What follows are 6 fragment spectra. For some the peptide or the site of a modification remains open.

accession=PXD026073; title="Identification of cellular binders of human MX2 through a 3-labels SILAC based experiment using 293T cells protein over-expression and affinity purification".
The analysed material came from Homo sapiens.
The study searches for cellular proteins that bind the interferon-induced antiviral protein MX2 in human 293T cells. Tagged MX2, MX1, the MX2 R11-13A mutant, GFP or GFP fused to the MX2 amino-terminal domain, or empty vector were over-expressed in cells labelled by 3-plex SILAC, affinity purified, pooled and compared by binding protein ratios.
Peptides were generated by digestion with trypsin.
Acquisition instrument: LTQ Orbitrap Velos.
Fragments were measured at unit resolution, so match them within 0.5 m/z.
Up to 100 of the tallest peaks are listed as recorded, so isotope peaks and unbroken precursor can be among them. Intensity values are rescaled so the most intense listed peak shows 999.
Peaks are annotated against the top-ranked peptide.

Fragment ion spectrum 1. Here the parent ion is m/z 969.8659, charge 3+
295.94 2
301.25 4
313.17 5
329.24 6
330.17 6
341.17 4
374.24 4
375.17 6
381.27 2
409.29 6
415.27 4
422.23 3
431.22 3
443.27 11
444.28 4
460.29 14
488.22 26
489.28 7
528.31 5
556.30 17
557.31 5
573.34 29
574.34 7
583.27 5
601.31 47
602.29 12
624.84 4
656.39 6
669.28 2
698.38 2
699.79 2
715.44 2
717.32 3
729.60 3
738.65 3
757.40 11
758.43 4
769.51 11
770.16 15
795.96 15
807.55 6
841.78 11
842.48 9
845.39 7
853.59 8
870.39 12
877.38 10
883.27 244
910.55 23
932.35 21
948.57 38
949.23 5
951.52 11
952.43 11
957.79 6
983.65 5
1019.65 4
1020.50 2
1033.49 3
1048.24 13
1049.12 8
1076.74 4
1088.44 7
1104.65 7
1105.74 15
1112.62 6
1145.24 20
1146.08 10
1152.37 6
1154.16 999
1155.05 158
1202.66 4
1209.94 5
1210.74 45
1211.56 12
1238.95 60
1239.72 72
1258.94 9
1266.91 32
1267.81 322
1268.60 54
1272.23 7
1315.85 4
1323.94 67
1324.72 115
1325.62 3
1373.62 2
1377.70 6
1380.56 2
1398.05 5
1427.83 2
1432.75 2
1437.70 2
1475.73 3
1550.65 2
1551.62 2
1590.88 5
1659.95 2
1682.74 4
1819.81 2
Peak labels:
910.55	y16++
1154.16	y20++
1210.74	y21++ +L
1238.95	y22++ +G
1267.81	y23++ +G
883.27	y24+++ +I
932.35	y25+++ +F
488.22	b5+
601.31	b6+ +L
573.34	a6+
489.28	b5+ M+1
602.29	b6+ M+1
Interpretation: LFIGGLPNYLNDDQVK(+8.01)ELLTSFGPLK(+8.01) (0.90)
Chemical formula: C123[13C]12H211N27[15N]4O39 | Precursor neutral mass: 2906.576 Da | Residues the ladder does not order: P7-L10, N11-K26

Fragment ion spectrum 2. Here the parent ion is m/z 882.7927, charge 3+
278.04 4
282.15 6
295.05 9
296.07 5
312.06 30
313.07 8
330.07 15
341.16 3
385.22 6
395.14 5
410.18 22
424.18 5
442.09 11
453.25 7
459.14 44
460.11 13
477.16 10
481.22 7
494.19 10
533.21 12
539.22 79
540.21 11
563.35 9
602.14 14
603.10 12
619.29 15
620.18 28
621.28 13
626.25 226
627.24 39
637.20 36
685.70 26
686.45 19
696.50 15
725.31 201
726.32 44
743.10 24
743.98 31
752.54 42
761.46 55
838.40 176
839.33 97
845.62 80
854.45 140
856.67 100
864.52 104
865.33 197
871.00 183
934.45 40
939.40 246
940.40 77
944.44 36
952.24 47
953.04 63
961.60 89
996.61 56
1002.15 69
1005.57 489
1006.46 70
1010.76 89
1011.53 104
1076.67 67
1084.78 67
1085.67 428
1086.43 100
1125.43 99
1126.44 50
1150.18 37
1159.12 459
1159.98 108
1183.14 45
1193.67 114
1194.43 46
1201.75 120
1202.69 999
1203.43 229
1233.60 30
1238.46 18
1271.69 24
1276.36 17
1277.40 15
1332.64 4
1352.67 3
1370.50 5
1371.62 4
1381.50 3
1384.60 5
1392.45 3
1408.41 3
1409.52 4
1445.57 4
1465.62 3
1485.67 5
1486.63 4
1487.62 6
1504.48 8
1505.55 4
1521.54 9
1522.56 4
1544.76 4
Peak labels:
410.18	y3+ +QTR(+6.02)
539.22	y4+ +E
626.25	y5+ +S
725.31	y6+ +V
838.40	y7+ +L
939.40	y8+ +T
1125.43	y9+ +W
685.70	y11++ +K(+4.03)L
856.67	y14++ +NLD
1005.57	y17++ +PTV
1085.67	y18++ +C(+57.02)
1159.12	y19++ +F
1202.69	y20++ +S
637.20	b5+
934.45	b8+ +PTV
761.46	b13++
854.45	b14++ +W
961.60	b16++ +TL
1010.76	b17++ +V
1183.14	b20++ +SEQ
1233.60	b21++ +T
996.61	y17-H2O++
1076.67	y18-H2O++
1150.18	y19-H2O++
1193.67	y20-H2O++
312.06	b3-H2O+
459.14	b4-H2O+
620.18	b5-NH3+
1002.15	b17-H2O++
460.11	b4-H2O+ M+1
540.21	y4+ M+1
621.28	b5-NH3+ M+1
627.24	y5+ M+1
726.32	y6+ M+1
839.33	y7+ M+1
940.40	y8+ M+1
1126.44	y9+ M+1
Interpretation: NQSFC(+57.02)PTVNLDK(+4.03)LWTLVSEQTR(+6.02) (0.99)
Chemical formula: C109[13C]6H178[2H]4N32O37S | Precursor neutral mass: 2645.356 Da | Residues the ladder does not order: N1-Q2, P6-V8, N9-D11, K12-L13

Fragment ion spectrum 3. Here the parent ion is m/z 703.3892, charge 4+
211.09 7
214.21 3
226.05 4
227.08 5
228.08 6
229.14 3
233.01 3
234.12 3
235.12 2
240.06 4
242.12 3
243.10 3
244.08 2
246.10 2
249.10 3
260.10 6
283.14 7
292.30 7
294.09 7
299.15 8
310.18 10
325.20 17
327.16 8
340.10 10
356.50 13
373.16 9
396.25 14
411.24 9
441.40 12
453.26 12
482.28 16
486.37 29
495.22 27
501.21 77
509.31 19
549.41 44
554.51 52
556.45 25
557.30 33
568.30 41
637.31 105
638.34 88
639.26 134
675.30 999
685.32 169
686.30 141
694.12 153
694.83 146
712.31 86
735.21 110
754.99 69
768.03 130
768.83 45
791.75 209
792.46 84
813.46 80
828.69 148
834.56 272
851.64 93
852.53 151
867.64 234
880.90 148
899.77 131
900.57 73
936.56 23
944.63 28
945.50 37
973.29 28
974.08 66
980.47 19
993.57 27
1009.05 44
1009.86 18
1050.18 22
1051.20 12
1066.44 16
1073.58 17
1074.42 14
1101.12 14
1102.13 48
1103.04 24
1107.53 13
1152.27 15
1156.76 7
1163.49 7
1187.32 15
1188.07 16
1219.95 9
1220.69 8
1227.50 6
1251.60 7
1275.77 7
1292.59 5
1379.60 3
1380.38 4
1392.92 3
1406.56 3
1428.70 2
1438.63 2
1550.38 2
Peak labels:
486.37	y4+
712.31	y6+ +PE
554.51	y9++ +PK(+57.02)L
754.99	y13++
549.41	y14+++ +H
945.50	y16++ +WG
1009.05	y18++ +AG
1102.13	y19++ +W
735.21	y19+++
791.75	y21+++ +AV
834.56	y22+++ +Q
867.64	y23+++ +V
1050.18	b19++
813.46	b22+++ +PEL
828.69	y22-H2O+++
Interpretation: IPVQAVWAGWGHASENPK(+57.02)LPELLLK (0.60) or IPVQAVWAGWGH(+57.02)ASENPKLPELLLK (0.05) or other (0.35)
Precursor neutral mass: 2809.528 Da

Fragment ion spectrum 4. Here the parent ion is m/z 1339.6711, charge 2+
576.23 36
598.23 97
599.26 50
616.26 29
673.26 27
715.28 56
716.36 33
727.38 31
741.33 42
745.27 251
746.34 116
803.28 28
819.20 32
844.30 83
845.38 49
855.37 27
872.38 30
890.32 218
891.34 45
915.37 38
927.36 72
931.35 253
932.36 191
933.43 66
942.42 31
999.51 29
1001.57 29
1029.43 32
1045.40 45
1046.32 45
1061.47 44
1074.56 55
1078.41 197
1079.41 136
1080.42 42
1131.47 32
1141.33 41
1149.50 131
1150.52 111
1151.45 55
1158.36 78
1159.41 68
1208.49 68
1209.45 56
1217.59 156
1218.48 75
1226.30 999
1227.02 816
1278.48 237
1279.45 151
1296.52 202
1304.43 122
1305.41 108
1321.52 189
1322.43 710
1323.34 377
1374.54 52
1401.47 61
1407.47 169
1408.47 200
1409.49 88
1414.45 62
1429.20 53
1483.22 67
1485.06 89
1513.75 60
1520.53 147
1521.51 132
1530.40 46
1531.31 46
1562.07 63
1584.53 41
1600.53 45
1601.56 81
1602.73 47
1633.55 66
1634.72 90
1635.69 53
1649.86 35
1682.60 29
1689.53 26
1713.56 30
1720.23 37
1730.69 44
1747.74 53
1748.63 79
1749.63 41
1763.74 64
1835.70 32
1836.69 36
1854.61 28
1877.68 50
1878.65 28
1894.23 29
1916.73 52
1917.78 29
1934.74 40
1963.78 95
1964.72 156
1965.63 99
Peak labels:
598.23	y5+
745.27	y6+ +F
844.30	y7+ +V
931.35	y8+ +S
1078.41	y9+ +F
1149.50	y10+ +A
1278.48	y11+ +E
1407.47	y12+ +E
1520.53	y13+ +L
1963.78	y17+
1226.30	y21++
616.26	b5+
715.28	b6+ +V
1045.40	b9+ +SNE
1158.36	b10+ +L
1600.53	b14+
1747.74	b15+ +F
1061.47	y9-NH3+
1131.47	y10-H2O+
1730.69	b15-NH3+
1916.73	b17-NH3+
716.36	b6+ M+1
746.34	y6+ M+1
845.38	y7+ M+1
932.36	y8+ M+1
1079.41	y9+ M+1
1150.52	y10+ M+1
1159.41	b10+ M+1
1279.45	y11+ M+1
1521.51	y13+ M+1
1917.78	b17-NH3+ M+1
Interpretation: NLPQYVSNELLEEAFSVFGQVER(+10.01) (0.99)
Chemical formula: C114[13C]6H182N26[15N]4O39 | Precursor neutral mass: 2677.328 Da | Residues the ladder does not order: N1-L2, P3-Y5, S7-E9, G19-R23

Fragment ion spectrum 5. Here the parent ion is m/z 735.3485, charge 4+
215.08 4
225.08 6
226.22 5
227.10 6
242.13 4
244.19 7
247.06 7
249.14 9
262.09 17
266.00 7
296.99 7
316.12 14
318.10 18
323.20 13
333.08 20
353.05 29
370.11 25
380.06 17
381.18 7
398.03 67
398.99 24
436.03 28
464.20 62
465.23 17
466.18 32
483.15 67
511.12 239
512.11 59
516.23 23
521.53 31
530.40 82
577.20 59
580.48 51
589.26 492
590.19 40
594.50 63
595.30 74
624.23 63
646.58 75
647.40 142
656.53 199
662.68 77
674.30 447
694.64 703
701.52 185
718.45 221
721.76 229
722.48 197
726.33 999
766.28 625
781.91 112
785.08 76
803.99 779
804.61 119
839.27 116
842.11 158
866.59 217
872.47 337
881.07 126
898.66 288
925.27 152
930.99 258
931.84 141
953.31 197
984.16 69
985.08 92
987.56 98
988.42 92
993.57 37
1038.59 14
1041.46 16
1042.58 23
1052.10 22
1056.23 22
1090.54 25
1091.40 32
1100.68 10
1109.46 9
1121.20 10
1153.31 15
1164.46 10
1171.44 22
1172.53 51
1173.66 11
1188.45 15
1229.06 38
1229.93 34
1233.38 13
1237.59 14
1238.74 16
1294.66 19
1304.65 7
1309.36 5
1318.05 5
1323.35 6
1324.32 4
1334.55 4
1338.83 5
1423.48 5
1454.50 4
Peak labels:
333.08	y3+ +ADK
464.20	y4+ +M
577.20	y5+ +I
839.27	y7+ +VY
953.31	y8+ +N
1090.54	y9+ +H
589.26	y10++ +S
1052.10	y17++
766.28	y19+++ +GH
803.99	y20+++ +L
842.11	y21+++ +I
925.27	b16++
993.57	b17++ +H
722.48	y6-H2O+
398.03	b4-H2O+
511.12	b5-H2O+
624.23	b6-H2O+
530.40	b10-H2O++
872.47	b15-H2O++
1172.53	b20-H2O++
1229.06	b21-H2O++
398.99	b4-H2O+ M+1
465.23	y4+ M+1
Interpretation: EDGNILGHKLEYNYN(+0.98)SHNVYIMADK (0.35) or EDGN(+0.98)ILGHKLEYNYNSHNVYIMADK (0.15) or EDGNILGHKLEYN(+0.98)YNSHNVYIMADK (0.15) or EDGNILGHKLEYNYNSHNVYIMADK at M+1 (0.10) or other (0.25)
Precursor neutral mass: 2937.365 Da

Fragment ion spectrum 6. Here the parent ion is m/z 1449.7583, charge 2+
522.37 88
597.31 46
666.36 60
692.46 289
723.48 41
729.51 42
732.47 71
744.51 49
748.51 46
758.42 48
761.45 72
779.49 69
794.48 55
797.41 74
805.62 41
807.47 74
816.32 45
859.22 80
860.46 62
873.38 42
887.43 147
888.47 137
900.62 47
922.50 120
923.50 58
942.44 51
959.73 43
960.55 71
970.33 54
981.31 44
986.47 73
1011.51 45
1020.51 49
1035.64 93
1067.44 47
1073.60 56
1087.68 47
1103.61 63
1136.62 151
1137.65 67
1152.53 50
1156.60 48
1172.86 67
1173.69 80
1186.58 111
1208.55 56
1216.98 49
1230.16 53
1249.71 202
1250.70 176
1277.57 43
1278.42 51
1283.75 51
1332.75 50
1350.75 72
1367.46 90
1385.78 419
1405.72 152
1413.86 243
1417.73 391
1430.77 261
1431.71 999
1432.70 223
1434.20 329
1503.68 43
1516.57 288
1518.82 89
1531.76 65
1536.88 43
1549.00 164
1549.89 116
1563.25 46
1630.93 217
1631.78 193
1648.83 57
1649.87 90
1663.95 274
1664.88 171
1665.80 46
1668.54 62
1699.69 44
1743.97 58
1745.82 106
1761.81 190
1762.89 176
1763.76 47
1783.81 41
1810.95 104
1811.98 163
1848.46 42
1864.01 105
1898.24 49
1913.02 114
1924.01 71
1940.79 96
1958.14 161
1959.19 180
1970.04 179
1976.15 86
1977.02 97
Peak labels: no assignments
Interpretation: none found
Precursor neutral mass: 2897.502 Da